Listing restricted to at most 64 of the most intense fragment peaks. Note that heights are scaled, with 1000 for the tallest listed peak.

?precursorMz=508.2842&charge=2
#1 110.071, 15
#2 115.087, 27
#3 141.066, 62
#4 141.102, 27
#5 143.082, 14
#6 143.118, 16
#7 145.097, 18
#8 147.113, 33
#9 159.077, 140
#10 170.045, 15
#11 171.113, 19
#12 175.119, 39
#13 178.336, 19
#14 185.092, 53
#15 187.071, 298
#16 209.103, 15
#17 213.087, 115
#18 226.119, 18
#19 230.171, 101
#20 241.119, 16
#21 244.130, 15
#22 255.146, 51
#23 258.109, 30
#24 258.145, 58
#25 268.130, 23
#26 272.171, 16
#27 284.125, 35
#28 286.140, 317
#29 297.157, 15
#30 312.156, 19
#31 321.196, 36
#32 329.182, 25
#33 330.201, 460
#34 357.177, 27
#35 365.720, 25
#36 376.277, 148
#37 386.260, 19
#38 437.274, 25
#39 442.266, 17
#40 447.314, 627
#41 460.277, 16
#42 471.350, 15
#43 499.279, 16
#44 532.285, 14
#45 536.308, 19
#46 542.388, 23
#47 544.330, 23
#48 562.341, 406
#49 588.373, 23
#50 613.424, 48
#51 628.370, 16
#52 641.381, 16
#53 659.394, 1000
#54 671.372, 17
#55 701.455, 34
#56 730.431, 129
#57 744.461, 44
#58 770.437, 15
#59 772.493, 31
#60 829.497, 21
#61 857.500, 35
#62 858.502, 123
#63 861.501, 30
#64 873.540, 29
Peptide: GEVAPDAK[TMT6plex] - 0.99
Modifications: a TMT 6/10/11-plex tag on K8
Formula: C41[13C]4H75N10[15N]O15
Mass error: -1.0 ppm
Matched intensity: 80%
Neutral mass: 1014.554 Da
Residues whose order the peaks leave open: G1-E2
Identified fragments:
- y1, 376.28
- y2, 447.31
- y3, 562.34
- y4, 659.39
- y4^2, 330.20
- y5, 730.43
- y5^2, 365.72
- y6, 829.50
- b2, 187.07
- b3, 286.14
- b4, 357.18
- y3-H2O, 544.33
- y4-H2O, 641.38
- y4-H2O^2, 321.20
- b3-H2O, 268.13
- a2, 159.08
- a3, 258.15
- a4, 329.18
- prec-H2O^2, 499.28
- internal VA-CO, 143.12
- internal VA, 171.11
- internal PD-CO, 185.09
- internal PD, 213.09
- internal APD, 284.13
- tag ion, 230.17

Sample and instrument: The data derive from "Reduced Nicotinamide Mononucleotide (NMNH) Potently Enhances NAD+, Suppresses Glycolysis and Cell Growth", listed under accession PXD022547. The biological source of the sample is Homo sapiens. Proteins were subjected to digestion with trypsin. Instrument = Orbitrap Fusion Lumos; fragmentation = HCD.